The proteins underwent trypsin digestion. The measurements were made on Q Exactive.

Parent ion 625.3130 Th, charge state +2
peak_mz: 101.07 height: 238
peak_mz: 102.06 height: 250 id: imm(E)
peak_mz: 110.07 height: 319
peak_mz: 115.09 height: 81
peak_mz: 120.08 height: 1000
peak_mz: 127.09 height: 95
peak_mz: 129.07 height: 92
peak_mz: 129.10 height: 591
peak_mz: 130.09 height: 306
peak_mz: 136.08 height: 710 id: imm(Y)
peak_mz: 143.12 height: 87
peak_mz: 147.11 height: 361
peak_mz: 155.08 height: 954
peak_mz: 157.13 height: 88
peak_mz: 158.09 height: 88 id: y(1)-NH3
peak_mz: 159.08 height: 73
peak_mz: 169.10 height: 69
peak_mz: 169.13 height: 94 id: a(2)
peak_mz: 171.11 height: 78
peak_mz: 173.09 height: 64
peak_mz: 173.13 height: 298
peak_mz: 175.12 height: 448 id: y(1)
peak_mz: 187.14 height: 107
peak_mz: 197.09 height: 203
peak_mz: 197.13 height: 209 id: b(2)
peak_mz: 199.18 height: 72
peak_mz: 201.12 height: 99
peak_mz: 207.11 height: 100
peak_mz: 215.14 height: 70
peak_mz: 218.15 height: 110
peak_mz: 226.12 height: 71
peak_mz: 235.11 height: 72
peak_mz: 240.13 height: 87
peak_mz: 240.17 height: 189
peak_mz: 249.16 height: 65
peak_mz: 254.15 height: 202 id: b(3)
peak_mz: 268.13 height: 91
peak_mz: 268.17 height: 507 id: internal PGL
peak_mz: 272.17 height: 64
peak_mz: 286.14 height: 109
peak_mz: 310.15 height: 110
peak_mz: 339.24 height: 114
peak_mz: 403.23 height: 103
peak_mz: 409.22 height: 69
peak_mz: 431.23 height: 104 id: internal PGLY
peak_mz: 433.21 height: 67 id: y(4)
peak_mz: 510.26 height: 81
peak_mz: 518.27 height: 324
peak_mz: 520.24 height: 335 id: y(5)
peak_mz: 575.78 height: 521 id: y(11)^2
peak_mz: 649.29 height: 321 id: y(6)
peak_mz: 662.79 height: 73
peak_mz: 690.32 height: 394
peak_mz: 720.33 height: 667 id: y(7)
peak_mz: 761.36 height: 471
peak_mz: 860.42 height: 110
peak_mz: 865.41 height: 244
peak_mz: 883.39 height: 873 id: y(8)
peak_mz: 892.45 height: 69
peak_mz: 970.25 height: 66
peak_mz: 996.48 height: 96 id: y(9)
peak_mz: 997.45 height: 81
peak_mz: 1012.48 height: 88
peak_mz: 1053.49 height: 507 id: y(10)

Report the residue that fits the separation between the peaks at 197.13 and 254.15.
The spacing of 57.02 matches glycine (G), whose residue mass is 57.02.

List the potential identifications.
VPGLYAESSNGR [99%]
Likely also present: ATHVTSPGGGFVAGDSGAGAR [z=3] - 173.09 b(2), 310.15 b(3), 409.22 b(4), 510.26 b(5), 761.36 y(9), 860.42 y(10), 1012.48 b(11)